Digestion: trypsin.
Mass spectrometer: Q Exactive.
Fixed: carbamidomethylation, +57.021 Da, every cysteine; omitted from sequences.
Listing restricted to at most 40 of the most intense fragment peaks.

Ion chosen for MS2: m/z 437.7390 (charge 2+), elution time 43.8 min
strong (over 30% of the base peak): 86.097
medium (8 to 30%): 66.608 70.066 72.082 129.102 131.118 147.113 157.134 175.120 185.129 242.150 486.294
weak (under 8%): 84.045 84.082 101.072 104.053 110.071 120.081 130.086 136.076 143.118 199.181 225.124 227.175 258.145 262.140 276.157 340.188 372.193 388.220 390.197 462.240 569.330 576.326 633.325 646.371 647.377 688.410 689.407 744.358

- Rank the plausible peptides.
  LQM[+15.9949]PLEK
Estimated probability: 98%

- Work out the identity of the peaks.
  immonium P	70.066
immonium E-H2O	84.045
immonium K-NH3	84.082
immonium L/I	86.097
immonium Q	101.072
immonium M	104.053
y1-H2O	129.102
y1-NH3	130.086
y1	147.113
b2-NH3	225.124
b2	242.150
y2-H2O	258.145
y2	276.157
internal PLE	340.188
y6-H2O 2+	372.193
y4	486.294
y5-CH4SO	569.330
y5	633.325
y6-NH3	744.358

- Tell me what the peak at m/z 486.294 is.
  The peak at m/z 486.294 is the ion y4, which here means the last 4 residues (PLEK), charge 1+.